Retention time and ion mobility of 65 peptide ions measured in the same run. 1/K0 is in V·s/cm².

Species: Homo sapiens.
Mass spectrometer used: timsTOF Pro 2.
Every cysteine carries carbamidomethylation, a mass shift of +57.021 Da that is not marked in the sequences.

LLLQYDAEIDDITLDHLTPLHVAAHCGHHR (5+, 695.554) RT 81.1 min; 1/K0 = 0.943
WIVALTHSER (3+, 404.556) RT 54.8 min; 1/K0 = 0.786
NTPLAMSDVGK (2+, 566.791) RT 48.5 min; 1/K0 = 0.934
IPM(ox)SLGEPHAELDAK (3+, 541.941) RT 51.3 min; 1/K0 = 0.924
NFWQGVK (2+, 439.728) RT 52.9 min; 1/K0 = 0.804
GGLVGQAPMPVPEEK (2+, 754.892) RT 61.4 min; 1/K0 = 1.037
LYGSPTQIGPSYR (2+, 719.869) RT 55.8 min; 1/K0 = 0.998
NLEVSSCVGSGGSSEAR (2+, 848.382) RT 42.0 min; 1/K0 = 1.071
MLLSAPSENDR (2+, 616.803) RT 50.3 min; 1/K0 = 0.941
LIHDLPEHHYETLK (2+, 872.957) RT 41.9 min; 1/K0 = 1.126
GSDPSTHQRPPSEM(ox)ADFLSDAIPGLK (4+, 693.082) RT 72.4 min; 1/K0 = 0.875
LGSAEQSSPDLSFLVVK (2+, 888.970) RT 81.6 min; 1/K0 = 1.098
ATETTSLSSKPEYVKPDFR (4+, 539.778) RT 49.9 min; 1/K0 = 0.912
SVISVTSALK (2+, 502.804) RT 58.9 min; 1/K0 = 0.872
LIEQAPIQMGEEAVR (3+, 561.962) RT 67.5 min; 1/K0 = 0.867
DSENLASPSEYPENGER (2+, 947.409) RT 48.4 min; 1/K0 = 1.096
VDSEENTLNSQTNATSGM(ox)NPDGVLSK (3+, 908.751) RT 55.6 min; 1/K0 = 0.999
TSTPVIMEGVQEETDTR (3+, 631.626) RT 62.4 min; 1/K0 = 0.905
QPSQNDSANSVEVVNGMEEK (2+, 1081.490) RT 51.4 min; 1/K0 = 1.206
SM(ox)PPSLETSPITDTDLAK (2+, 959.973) RT 67.4 min; 1/K0 = 1.186
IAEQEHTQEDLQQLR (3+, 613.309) RT 43.8 min; 1/K0 = 0.879
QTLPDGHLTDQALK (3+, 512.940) RT 51.9 min; 1/K0 = 0.871
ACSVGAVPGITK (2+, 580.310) RT 49.0 min; 1/K0 = 0.907
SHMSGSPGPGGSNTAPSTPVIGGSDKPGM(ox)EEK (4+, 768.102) RT 41.9 min; 1/K0 = 1.002
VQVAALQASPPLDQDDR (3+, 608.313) RT 63.3 min; 1/K0 = 0.845
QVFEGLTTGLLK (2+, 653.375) RT 78.8 min; 1/K0 = 0.972
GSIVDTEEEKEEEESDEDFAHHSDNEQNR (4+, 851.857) RT 48.9 min; 1/K0 = 1.031
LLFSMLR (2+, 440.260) RT 76.4 min; 1/K0 = 0.827
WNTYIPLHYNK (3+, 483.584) RT 61.5 min; 1/K0 = 0.856
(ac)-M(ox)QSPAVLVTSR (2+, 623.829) RT 61.1 min; 1/K0 = 0.998
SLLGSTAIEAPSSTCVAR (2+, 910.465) RT 66.2 min; 1/K0 = 1.132
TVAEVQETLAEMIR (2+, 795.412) RT 86.9 min; 1/K0 = 1.060
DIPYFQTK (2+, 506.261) RT 61.0 min; 1/K0 = 0.865
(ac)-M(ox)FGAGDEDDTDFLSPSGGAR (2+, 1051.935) RT 80.2 min; 1/K0 = 1.179
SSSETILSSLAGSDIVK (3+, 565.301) RT 80.9 min; 1/K0 = 0.879
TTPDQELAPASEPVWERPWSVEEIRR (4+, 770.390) RT 77.0 min; 1/K0 = 1.003
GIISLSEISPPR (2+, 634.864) RT 74.4 min; 1/K0 = 0.967
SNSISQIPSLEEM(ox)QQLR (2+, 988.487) RT 65.8 min; 1/K0 = 1.125
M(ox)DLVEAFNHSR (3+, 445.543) RT 51.4 min; 1/K0 = 0.795
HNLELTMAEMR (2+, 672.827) RT 56.5 min; 1/K0 = 1.018
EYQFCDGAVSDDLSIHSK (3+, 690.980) RT 62.5 min; 1/K0 = 0.972
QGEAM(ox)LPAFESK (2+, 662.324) RT 54.2 min; 1/K0 = 0.986
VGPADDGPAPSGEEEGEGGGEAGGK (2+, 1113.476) RT 38.6 min; 1/K0 = 1.198
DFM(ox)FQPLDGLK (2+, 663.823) RT 82.2 min; 1/K0 = 0.959
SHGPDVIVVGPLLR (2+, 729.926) RT 71.4 min; 1/K0 = 1.021
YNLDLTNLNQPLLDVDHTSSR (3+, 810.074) RT 83.3 min; 1/K0 = 0.957
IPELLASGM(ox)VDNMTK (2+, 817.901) RT 71.2 min; 1/K0 = 1.097
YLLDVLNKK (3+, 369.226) RT 61.3 min; 1/K0 = 0.740
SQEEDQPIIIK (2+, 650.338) RT 50.2 min; 1/K0 = 0.977
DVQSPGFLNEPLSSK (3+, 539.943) RT 69.0 min; 1/K0 = 0.787
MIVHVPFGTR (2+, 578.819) RT 59.6 min; 1/K0 = 0.942
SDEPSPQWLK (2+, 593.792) RT 56.1 min; 1/K0 = 0.931
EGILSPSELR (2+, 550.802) RT 59.7 min; 1/K0 = 0.910
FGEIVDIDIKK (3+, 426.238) RT 63.7 min; 1/K0 = 0.781
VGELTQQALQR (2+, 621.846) RT 45.8 min; 1/K0 = 0.947
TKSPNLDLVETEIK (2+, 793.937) RT 60.9 min; 1/K0 = 1.074
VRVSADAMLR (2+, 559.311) RT 63.3 min; 1/K0 = 0.920
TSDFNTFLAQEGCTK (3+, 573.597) RT 65.2 min; 1/K0 = 0.858
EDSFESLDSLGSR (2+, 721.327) RT 65.2 min; 1/K0 = 1.001
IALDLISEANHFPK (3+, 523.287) RT 76.7 min; 1/K0 = 0.857
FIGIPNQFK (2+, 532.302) RT 67.7 min; 1/K0 = 0.890
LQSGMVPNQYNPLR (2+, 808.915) RT 64.3 min; 1/K0 = 1.064
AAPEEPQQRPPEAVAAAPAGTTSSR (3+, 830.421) RT 43.5 min; 1/K0 = 0.982
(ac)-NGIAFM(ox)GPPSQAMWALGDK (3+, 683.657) RT 79.8 min; 1/K0 = 0.883
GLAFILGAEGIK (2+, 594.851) RT 83.0 min; 1/K0 = 0.904